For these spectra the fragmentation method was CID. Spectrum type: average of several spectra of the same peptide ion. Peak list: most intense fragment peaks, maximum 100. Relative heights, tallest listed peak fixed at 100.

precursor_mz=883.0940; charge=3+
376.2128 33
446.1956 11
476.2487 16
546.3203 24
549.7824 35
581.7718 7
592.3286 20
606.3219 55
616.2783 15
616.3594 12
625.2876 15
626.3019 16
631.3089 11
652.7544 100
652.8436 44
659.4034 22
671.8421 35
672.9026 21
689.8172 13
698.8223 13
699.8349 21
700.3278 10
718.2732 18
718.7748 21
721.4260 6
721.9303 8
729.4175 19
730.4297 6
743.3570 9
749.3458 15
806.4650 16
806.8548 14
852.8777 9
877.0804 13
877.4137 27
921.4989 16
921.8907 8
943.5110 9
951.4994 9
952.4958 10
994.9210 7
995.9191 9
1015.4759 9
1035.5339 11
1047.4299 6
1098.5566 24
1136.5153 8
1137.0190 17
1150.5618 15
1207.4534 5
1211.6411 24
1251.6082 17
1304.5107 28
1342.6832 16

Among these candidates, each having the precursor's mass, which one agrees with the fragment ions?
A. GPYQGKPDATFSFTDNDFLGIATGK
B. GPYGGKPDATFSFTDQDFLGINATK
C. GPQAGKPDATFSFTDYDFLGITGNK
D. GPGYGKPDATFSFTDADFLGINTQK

A
Matched b and y ions per candidate: 21 for A, 2 for B, 0 for C and 5 for D.

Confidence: confident, 99%
Peak annotations: 376.2128 y4+, 446.1956 b4+, 546.3203 y6+, 581.7718 b11++, 616.2783 b12-H2O++, 625.2876 b12++, 626.3019 y12++, 631.3089 b6+, 659.4034 y7+, 689.8172 b13-H2O++, 698.8223 b13++, 699.8349 y13++, 700.3278 y13++ isotope, 743.3570 y14++, 749.3458 b14++, 806.4650 y8+, 806.8548 b15++, 877.0804 prec-H2O+++, 877.4137 prec-NH3+++, 921.4989 y9+, 994.9210 b18++, 1015.4759 b10+, 1035.5339 y10+, 1136.5153 b21++, 1137.0190 b21++ isotope, 1150.5618 y11+, 1251.6082 y12+